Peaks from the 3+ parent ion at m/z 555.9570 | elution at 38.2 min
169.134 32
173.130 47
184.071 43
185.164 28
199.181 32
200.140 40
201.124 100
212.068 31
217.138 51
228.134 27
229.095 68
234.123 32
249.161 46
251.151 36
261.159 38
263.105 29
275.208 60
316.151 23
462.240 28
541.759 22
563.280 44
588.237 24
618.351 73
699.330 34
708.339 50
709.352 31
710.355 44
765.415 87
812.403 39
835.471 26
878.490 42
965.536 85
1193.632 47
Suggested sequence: NNLMDISIFDLDKK (99%)
Modifications: none
Molecular formula: C73H120N18O24S
Bond coverage: 8 of 13
Identified fragments:
- y6, 765.42
- y8, 965.54
- y5, 618.35
- b2, 229.10
- y2, 275.21
- y10, 1193.63
- y7, 878.49
- b2-NH3, 212.07
- b5, 588.24
- int(DIS), 316.15

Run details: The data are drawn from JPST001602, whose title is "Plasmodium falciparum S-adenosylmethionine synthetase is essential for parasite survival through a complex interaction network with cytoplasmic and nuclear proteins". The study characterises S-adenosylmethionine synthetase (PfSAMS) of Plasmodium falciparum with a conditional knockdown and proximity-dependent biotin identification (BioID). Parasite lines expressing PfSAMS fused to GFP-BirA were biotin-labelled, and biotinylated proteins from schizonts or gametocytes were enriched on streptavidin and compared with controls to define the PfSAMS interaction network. The sample: organism: Plasmodium falciparum; strain: NF54; extract: streptavidin pull-down of biotinylated proteins; method: nanoLC-MS/MS Orbitrap Exploris 480 DDA positive mode. Cleaved with trypsin. Fragmentation mode: HCD.